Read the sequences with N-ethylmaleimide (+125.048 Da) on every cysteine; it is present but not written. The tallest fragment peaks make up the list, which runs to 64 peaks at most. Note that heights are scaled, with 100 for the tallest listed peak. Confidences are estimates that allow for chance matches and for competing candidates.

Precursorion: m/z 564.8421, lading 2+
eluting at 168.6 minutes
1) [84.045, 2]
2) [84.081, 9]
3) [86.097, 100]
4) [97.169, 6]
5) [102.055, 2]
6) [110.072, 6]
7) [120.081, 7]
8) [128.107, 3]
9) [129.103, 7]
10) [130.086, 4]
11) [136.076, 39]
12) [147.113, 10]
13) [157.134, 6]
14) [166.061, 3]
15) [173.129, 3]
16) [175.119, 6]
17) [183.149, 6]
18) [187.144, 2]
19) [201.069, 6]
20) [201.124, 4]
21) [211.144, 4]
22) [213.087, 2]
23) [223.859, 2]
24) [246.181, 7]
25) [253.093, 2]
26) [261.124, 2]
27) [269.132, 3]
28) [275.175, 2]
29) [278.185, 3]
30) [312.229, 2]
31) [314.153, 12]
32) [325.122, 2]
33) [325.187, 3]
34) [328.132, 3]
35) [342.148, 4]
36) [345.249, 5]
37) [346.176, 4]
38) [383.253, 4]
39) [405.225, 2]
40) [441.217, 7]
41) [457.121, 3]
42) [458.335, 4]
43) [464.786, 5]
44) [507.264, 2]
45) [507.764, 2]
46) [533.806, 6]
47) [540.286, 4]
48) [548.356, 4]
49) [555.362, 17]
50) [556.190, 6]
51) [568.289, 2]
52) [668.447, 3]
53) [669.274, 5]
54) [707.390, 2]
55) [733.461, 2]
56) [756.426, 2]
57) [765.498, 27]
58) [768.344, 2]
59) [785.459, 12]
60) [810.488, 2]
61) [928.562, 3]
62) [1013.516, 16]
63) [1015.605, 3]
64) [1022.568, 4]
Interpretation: ISYPLPGILR
Match probability: 99%
Alternative assignments: nothing close
Formula: C54H89N13O13
Precursor mass error: -0.6 ppm
Matched intensity: 52%
Cleavages seen: 5 of 9
Neutral mass: 1127.670 Da
Matched peaks: 86.097 [imm(L/I)] | 136.076 [imm(Y)] | 173.129 [a2] | 175.119 [y1] | 183.149 [int(PL-CO)] | 201.124 [b2] | 211.144 [int(PL)] | 261.124 [int(YP)] | 278.185 [y5^2] | 346.176 [b3-H2O] | 383.253 [y7^2] | 464.786 [y8^2] | 555.362 [y5] | 668.447 [y6] | 765.498 [y7] | 928.562 [y8]
Likely co-fragmented peptide: ICCVIVVK (2+, m/z 563.80): 147.113 [y1] | 246.181 [y2] | 342.148 [b2] | 345.249 [y3] | 458.335 [y4] | 669.274 [b4] | 785.459 [y6] | 1013.516 [y7]

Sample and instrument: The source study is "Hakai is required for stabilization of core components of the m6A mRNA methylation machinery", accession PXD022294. Source species: Drosophila melanogaster. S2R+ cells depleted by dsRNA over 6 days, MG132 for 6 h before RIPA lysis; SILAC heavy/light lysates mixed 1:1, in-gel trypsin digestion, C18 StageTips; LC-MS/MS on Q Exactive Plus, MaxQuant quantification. Sample conditions: strain: S2R+; material: cells; genotype: control knockdown (lacZ dsRNA). Proteolysis was carried out with trypsin. For these measurements the instrument was Q Exactive Plus and fragmentation was done by HCD.